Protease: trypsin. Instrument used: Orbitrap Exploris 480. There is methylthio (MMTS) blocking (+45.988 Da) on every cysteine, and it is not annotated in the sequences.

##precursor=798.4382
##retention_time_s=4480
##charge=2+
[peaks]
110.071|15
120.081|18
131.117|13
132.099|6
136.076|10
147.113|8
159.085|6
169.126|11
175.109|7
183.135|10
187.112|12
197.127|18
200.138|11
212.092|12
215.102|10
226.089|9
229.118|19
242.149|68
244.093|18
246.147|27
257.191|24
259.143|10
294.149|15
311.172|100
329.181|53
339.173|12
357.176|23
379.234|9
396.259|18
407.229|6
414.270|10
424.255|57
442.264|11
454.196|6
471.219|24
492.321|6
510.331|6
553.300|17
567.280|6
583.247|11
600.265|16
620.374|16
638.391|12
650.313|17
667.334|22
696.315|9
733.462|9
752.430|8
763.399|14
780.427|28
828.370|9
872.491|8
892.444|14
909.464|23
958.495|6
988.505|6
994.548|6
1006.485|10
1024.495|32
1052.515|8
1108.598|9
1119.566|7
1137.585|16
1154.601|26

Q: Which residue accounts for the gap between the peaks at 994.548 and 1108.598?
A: Here the gap is 114.050, a match for asparagine (N) with its residue mass of 114.043.

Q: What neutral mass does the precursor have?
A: 1594.862 Da [(m/z − 1.00728) × 2].

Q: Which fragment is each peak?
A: b3-H2O (311.172); b2 (242.149); b4-H2O (424.255); b3 (329.181); y2 (246.147); y10 (1154.601); internal INEN (471.219); y3-H2O (357.176); y2-NH3 (229.118); internal PV (197.127); internal NE (244.093); internal PVINE (553.300); b6-H2O (620.374); y10-NH3 (1137.585); b6 (638.391); b4 (442.264); a4 (414.270); y7-NH3 (828.370); b7-H2O (733.462); b10 (1108.598); y8 (958.495); b9 (994.548)

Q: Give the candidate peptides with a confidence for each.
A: LQSIPVINENLENL, probability 99%

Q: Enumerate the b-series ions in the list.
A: b2, b3, b4, b6, b9 and b10.

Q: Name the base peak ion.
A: You are looking at b3-H2O at m/z 311.172, which corresponds to the first 3 residues (LQS), charge 1+ after loss of water.

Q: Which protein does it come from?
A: Lumican (EOD39_10952, A0A444TWM7, Acipenser ruthenus), residues 657 to 670.